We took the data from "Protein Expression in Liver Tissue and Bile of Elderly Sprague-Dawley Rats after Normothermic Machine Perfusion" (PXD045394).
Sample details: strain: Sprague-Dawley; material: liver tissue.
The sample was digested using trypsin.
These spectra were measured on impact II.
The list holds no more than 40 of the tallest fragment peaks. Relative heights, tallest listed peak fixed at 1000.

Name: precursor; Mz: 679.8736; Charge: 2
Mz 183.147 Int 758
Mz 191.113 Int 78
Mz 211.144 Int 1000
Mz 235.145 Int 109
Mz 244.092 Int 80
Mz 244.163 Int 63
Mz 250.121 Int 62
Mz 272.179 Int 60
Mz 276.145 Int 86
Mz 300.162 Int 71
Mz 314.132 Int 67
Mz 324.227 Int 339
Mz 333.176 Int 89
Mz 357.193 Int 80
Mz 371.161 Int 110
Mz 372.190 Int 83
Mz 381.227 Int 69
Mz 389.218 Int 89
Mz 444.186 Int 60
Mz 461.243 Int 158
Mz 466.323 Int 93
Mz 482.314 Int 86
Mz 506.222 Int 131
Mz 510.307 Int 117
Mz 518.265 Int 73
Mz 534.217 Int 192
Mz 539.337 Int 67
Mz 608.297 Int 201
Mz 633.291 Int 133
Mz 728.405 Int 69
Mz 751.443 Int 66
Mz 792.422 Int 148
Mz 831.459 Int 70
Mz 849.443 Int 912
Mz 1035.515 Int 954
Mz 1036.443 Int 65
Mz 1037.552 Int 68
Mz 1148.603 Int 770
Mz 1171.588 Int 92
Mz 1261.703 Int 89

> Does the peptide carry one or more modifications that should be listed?
None to report.

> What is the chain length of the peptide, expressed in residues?
The peptide is 12 residues long.

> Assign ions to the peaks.
| m/z | ion |
|---|---|
| 333.18 | y3 +GEK |
| 608.30 | y5 +FQ |
| 792.42 | y7 +LA |
| 849.44 | y8 +G |
| 1035.52 | y9 +W |
| 518.27 | y9(2+) |
| 1148.60 | y10 +I |
| 1261.70 | y11 +I |
| 211.14 | b2 +PI |
| 324.23 | b3 +I |
| 510.31 | b4 +W |
| 751.44 | b7 +GLA |
| 183.15 | a2 |
| 482.31 | a4 |
| 357.19 | internal-IWG |
| 389.22 | internal-GLAF |

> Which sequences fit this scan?
PIIWGLAFQGEK, probability 99%

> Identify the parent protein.
2-Hydroxyacid oxidase 1 (Hao1, B0BNF9), residues 316 to 327.

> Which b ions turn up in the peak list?
b2, b3, b4 and b7.

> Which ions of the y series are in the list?
y3, y5, y7, y8, y9, y10 and y11.

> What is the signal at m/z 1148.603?
The peak at m/z 1148.603 is the ion y10, which here means the last 10 residues (IWGLAFQGEK), charge 1+.